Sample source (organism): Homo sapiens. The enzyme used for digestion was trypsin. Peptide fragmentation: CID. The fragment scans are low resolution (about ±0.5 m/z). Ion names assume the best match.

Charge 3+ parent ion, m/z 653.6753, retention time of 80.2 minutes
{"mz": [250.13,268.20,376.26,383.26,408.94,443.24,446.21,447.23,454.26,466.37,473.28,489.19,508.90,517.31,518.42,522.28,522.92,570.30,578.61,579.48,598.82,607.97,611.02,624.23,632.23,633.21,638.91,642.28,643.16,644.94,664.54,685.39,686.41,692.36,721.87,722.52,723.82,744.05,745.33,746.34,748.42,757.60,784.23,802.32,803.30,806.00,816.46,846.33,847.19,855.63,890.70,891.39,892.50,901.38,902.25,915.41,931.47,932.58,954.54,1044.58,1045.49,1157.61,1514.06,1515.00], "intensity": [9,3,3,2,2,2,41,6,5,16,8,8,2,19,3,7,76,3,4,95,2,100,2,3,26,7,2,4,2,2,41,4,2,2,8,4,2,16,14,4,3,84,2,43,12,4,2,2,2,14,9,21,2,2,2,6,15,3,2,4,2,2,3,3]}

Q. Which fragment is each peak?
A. 250.13 y2 +AC[Carbamidomethyl], 446.21 y4 +PV, 517.31 y5 +A, 632.23 y6 +D, 745.33 y7 +L, 802.32 y8 +G, 915.41 y9 +L, 489.19 b3 +[TMT6plex]-STA, 685.39 b5 +PV, 816.46 b6 +M, 931.47 b7 +D, 466.37 b7++, 1044.58 b8 +L, 522.92 b8++, 1157.61 b9 +L, 579.48 b9++, 607.97 b10++ +G, 664.54 b11++ +L, 721.87 b12++ +D, 757.60 b13++ +A, 806.00 b14++ +P, 855.63 b15++ +V, 891.39 b16++ +A, 570.30 b9-H2O++, 748.42 b13-H2O++, 447.23 y4 isotope, 518.42 y5 isotope, 633.21 y6 isotope, 686.41 b5 isotope, 746.34 y7 isotope, 803.30 y8 isotope, 932.58 b7 isotope, 1045.49 b8 isotope

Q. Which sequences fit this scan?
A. [TMT6plex]-STAPVMDLLGLDAPVAC[Carbamidomethyl]
Confidence in the match: high, 99%